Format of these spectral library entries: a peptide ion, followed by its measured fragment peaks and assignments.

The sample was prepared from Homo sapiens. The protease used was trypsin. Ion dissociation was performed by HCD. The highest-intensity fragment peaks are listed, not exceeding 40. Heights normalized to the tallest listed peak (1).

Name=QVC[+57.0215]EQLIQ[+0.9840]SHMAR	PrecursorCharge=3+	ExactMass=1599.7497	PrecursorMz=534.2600
120.0807/0.36
127.0501/0.26
129.1022/1.00
133.0430/0.32 [imm. C(cam)]
136.0756/0.86
147.1125/0.25
155.0811/0.25
173.0553/0.21
173.0918/0.58
175.1187/0.66 [y1]
183.1125/0.45
186.0892/0.29
187.1438/0.50
200.1390/0.26 [a2]
201.0866/0.37
201.1234/0.21
215.1385/0.30
230.0768/0.22
267.1085/0.36
292.1645/0.24
328.1137/0.29
377.1983/0.18 [y3]
409.2195/0.30
418.1373/0.19 [internal C[+57.0215]EQ]
516.2944/0.23
536.2830/0.41
537.2798/0.63
601.2880/0.43 [y5]
627.2564/0.26 [b5-H2O]
650.3608/0.37
705.3612/0.19
708.3841/0.18
730.3288/0.75 [y6]
740.3376/0.23 [b6-H2O]
751.4152/0.23
832.4301/0.26
843.4145/0.43 [y7]
848.4298/0.19
865.4505/0.56
956.4997/0.18 [y8]
$$$$
How sure: 99%

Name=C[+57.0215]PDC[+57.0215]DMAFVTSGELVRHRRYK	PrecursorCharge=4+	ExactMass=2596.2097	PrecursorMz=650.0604
213.0694/0.12
298.1186/0.11
373.1187/0.15 [b3]
488.1423/0.14 [internal PDC[+57.0215]D]
534.3069/0.12 [y13^3+]
583.3268/0.20 [y14^3+]
610.0507/0.28 [y20^4+]
610.3022/0.24 [y20^4+ isotope]
613.7953/0.12
614.0507/0.15
614.3033/0.12
618.2852/0.13
645.5620/0.17 [p-H2O^4+]
645.8087/0.36 [p-NH3^4+]
646.0590/0.27 [p-NH3^4+ isotope]
648.1753/0.28 [b5]
657.3802/0.19 [y10^2+]
687.3771/0.25
689.0320/0.14 [y17^3+]
695.1044/0.16
695.3568/0.11
700.8972/0.41 [y11^2+]
727.3632/0.11
742.3778/0.18 [y18^3+]
742.9095/0.36 [y12-NH3^2+]
751.4211/1.00 [y12^2+]
769.3600/0.12
779.2153/0.21 [b6]
780.7181/0.34 [y19^3+]
800.9523/0.45 [y13^2+]
813.0695/0.24 [y20^3+]
832.2475/0.13 [b7-H2O]
850.2529/0.49 [b7]
856.3853/0.30
865.9810/0.11 [y14-NH3^2+]
874.4879/0.44 [y14^2+]
910.0047/0.16 [y15^2+]
910.5101/0.20 [y15^2+ isotope]
985.4255/0.20
997.3217/0.24 [b8]
$$$$
How sure: 99%

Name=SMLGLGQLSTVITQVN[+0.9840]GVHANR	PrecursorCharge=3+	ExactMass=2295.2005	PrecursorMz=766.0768
101.0716/0.09 [imm. Q]
120.0812/0.14
136.0758/0.10
143.0815/0.19
143.1185/0.06
147.1129/0.05
169.1340/0.06
171.1144/0.08
175.1185/0.15 [y1]
183.1497/0.66
186.0876/0.06
187.1444/0.49
191.0853/0.27 [a2]
201.1240/0.06
211.1444/0.31
215.1396/0.21
219.0801/0.35 [b2]
326.1722/0.18
332.1622/0.09 [b3]
389.1869/0.11 [b4]
497.2584/0.05 [y4]
498.2198/0.06
526.2584/0.06
653.3471/0.21 [y6]
659.3097/1.00
768.3734/0.37 [y7]
820.4087/0.19
867.4383/0.16 [y8]
898.4724/0.10
935.4318/0.05
975.5040/0.11
992.4500/0.26
995.4970/0.14 [y9]
1096.5460/0.24 [y10]
1107.4757/0.77
1209.6364/0.17 [y11]
1210.6156/0.15
1220.5583/0.17
1221.5778/0.09
1317.6118/0.42
$$$$
How sure: 99%

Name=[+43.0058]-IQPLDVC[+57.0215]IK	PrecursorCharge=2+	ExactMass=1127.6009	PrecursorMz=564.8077
84.0449/0.29 [imm. Q-NH3]
84.0815/0.13 [imm. K-NH3]
86.0969/0.97 [imm. L/I]
89.0602/0.09
101.0713/0.70 [imm. Q]
110.0716/0.16
120.0807/0.23
129.1024/0.67 [a1]
130.0864/0.11 [y1-NH3]
131.1182/0.07
133.0436/0.08 [imm. C(cam)]
133.0863/0.07
136.0760/0.19
141.1025/0.14
143.1184/0.09
147.1133/0.19 [y1]
157.0972/0.30 [b1]
159.0921/0.11
174.1239/0.09
183.1501/0.10
242.1505/0.17
244.1662/0.05
260.1971/0.04 [y2]
285.1571/0.10 [b2]
326.1705/0.15 [internal PLD]
400.2678/0.07
420.2289/0.30 [y3]
422.7334/0.32 [y7^2+]
437.2036/0.08
477.7560/0.26 [y8-H2O^2+]
519.2980/0.22 [y4]
534.2656/0.08
574.7625/0.10
585.2711/0.11 [internal PLDVC[+57.0215]]
631.3115/0.10
634.3217/0.27 [y5]
697.3358/0.08
698.3466/0.08
747.4084/0.18 [y6]
844.4602/1.00 [y7]
$$$$
How sure: 99%

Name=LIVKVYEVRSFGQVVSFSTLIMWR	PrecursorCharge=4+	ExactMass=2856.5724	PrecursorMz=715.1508
120.0810/0.45 [imm. F]
129.1024/0.12
175.1189/0.15 [y1]
199.1805/0.24 [a2]
207.1127/0.18 [internal SF-CO]
227.1753/0.27 [b2]
228.1703/0.12 [internal VK]
235.1077/0.08 [internal SF]
326.2440/0.09 [b3]
344.1719/0.09 [y2-NH3]
361.1978/0.26 [y2]
492.2381/0.58 [y3]
553.4069/0.14 [b5]
602.3497/0.11 [b16^3+]
605.3228/1.00 [y4]
647.3517/0.15
696.4053/0.10 [b12^2+]
696.8950/0.14
704.9185/0.21
718.4061/0.47 [y5]
746.4319/0.11
760.4345/0.98 [b13^2+]
795.9706/0.16
809.9686/0.73 [b14^2+]
819.4535/0.39 [y6]
845.5076/0.08 [b7]
859.5034/0.24 [b15^2+]
870.4626/0.20
894.0143/0.29 [b16-H2O^2+]
903.0195/0.19 [b16^2+]
906.4854/0.52 [y7]
967.4482/0.07
1052.5840/0.09
1053.5612/0.22 [y8]
1061.5917/0.07 [b19-H2O^2+]
1066.5320/0.13
1104.5660/0.12
1140.5874/0.50 [y9]
1165.6021/0.09
1293.6932/0.07
$$$$
How sure: 99%